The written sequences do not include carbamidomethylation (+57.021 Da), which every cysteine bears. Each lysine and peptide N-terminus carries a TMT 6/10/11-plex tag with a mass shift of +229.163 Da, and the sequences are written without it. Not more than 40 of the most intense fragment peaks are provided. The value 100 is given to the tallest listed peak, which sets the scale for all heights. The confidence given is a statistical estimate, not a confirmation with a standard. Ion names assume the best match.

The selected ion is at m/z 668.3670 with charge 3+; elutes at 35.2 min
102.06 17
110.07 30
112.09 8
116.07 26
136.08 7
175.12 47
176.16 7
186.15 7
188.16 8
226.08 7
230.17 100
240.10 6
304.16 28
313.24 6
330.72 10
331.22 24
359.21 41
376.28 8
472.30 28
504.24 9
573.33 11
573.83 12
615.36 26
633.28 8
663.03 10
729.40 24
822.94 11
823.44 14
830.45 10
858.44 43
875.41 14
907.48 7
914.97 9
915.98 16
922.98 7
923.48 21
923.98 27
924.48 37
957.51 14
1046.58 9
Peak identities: 175.12 = y1, 330.72 = y3^2, 1046.58 = y6, 573.33 = y7^2, 822.94 = y11^2, 359.21 = b1, 472.30 = b2, 615.36 = b3, 729.40 = b4, 858.44 = b5, 957.51 = b6, 331.22 = a1, 830.45 = a5, 102.06 = imm E, 112.09 = imm R-NH3, 230.17 = tag ion, 573.83 = y7^2 M+1, 823.44 = y11^2 M+1
Sequence: ELE[+14.0157]NEVE[+14.0157]NEQKR - uncertain or ELE[+14.0157]NEVENE[+14.0157]QKR - uncertain

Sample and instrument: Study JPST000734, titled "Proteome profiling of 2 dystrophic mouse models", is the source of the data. The sample was sourced from Mus musculus. Sample details: strain: C57BL/6 background; material: tibialis anterior muscle; health: mixed: healthy and Duchenne muscular dystrophy models; multiplexed genotypes: wild type, mdx, mdx52 (3 mice each); fraction: IEF fraction 68. enzyme=trypsin. Measured on Q Exactive (HCD).